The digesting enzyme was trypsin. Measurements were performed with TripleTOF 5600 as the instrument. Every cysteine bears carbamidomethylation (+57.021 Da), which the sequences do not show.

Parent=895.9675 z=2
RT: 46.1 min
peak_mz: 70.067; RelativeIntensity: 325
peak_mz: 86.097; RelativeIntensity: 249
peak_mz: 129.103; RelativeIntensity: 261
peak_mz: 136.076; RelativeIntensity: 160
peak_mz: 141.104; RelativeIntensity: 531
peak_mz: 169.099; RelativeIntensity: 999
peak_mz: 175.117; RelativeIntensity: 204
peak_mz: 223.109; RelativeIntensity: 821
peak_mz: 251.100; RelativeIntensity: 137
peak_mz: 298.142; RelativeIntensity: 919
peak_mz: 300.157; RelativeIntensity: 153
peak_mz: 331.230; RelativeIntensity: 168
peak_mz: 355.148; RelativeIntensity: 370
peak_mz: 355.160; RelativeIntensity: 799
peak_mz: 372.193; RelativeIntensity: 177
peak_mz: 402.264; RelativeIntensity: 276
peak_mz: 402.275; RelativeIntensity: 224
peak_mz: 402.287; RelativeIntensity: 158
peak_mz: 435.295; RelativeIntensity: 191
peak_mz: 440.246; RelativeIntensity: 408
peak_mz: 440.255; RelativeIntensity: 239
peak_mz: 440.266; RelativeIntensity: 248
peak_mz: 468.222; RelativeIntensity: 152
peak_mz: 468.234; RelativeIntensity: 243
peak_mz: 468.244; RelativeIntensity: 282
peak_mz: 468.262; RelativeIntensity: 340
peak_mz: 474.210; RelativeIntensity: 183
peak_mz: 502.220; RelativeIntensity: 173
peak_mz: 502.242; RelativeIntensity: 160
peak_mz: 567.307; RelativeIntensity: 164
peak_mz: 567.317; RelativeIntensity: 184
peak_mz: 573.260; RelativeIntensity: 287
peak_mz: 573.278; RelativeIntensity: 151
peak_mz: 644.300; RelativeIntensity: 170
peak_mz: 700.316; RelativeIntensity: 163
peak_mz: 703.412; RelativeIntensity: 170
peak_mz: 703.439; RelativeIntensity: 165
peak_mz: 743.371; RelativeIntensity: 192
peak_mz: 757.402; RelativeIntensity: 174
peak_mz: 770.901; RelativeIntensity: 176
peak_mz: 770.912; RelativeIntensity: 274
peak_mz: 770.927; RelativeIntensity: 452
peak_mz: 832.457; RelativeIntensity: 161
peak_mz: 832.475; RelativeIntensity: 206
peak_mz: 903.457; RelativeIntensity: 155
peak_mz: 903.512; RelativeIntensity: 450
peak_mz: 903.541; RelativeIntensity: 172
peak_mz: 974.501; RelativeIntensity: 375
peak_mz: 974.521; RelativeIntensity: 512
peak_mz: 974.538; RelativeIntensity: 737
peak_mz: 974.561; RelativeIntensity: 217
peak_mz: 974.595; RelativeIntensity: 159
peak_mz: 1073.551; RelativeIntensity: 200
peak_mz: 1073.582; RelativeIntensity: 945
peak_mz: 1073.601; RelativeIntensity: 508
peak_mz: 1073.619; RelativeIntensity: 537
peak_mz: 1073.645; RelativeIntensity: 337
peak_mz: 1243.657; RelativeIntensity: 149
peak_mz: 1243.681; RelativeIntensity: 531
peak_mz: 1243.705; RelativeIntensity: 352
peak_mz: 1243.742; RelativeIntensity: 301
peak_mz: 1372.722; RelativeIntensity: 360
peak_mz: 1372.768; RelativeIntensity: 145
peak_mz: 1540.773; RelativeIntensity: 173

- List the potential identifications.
  SYPAEGIVAAEMAVALAK
How sure: very high

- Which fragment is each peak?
  imm. P	70.067
imm. L/I	86.097
y1-H2O	129.103
imm. Y	136.076
a2	223.109
b2	251.100
PAE internal	298.142
EGI internal	300.157
y3	331.230
PAEG internal	355.160
y4	402.275
PAEGI internal	468.244
PAEGIV internal	567.317
y7	703.412
y16²⁺	770.927
y8	832.457
y9	903.512
y10	974.538
y11	1073.601
y13	1243.705
y14	1372.768

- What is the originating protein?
  Sugar ABC transporter substrate-binding protein (D3105_31205, A0A423UQY0), residues 288 to 305 (not unique: other genes encoding it, 1).

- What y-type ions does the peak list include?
  y3, y4, y7, y8, y9, y10, y11, y13, y14 and y16.

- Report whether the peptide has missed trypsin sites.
  Missed sites: 0.

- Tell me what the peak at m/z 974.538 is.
  m/z 974.538 represents y10, namely the last 10 residues (AAEMAVALAK), charge 1+.